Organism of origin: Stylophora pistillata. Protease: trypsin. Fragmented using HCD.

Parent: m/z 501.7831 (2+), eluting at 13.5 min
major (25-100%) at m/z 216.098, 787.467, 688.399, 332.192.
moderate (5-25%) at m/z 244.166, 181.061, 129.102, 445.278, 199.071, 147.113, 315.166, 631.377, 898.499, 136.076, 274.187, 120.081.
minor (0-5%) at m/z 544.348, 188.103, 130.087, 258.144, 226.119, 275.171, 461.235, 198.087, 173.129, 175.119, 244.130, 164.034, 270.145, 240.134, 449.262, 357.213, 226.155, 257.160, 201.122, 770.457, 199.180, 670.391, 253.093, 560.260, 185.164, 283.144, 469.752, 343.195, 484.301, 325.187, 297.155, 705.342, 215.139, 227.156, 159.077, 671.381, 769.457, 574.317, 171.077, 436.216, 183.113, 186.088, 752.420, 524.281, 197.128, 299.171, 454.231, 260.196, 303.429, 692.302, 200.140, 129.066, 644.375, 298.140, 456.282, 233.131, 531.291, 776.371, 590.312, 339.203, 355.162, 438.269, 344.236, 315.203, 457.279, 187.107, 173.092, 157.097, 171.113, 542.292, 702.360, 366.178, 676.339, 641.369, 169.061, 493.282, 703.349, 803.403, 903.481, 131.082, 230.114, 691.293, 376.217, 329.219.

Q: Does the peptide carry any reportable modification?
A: No modifications to list.

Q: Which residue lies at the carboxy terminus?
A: K, that is, lysine.

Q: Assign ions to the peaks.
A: 216.098 is b(2) | 787.467 is y(8) | 688.399 is y(7) | 332.192 is y(3) | 129.102 is y(1)-H2O | 445.278 is y(4) | 199.071 is b(2)-NH3 | 147.113 is y(1) | 315.166 is b(3) | 631.377 is y(6) | 898.499 is y(9)-NH3 | 544.348 is y(5) | 188.103 is a(2) | 130.087 is y(1)-NH3 | 258.144 is y(2)-NH3 | 226.119 is int. VGS-H2O | 275.171 is y(2) | 198.087 is b(2)-H2O | 244.130 is int. VGS | 449.262 is y(9)-H2O²⁺ | 357.213 is int. GSVI | 257.160 is y(2)-H2O | 670.391 is y(7)-H2O | 343.195 is int. VGSV | 297.155 is b(3)-H2O | 769.457 is y(8)-H2O | 186.088 is int. GQ | 299.171 is int. IGQ | 298.140 is b(3)-NH3 | 355.162 is b(4)-NH3 | 187.107 is int. SV | 157.097 is int. VG | 171.113 is int. IG

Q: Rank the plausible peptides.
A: SQVGSVIGQK
Assignment confidence: high, 99%